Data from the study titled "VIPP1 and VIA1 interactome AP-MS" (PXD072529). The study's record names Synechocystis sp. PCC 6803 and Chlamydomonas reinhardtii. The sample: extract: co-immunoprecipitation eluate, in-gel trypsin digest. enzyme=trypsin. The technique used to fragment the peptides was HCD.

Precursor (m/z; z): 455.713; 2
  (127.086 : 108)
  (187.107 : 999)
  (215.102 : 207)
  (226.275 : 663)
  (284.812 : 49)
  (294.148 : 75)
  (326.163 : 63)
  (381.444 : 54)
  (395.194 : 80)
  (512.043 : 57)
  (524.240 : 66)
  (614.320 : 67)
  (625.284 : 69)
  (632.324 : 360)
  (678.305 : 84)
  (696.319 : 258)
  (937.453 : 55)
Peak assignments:
  187.107 a2
  632.324 y6-64
  696.319 y6
  215.102 b2
  678.305 y6-18
  395.194 y3
  294.148 y2
  625.284 y5
  524.240 y4
Proposed peptide: DVATETM(ox)K
Chance of being right: 99%
Also possible: none
Calculated mass: 909.4113 Da
Intensity explained: 66%
Bonds covered: 5 of 7
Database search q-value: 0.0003
Source protein: Elongation factor 3 (CHLRE_04g222700v5, A8ISZ1)
Residues: 200-207
Taxon: Chlamydomonas reinhardtii
Precursor neutral mass: 909.411 Da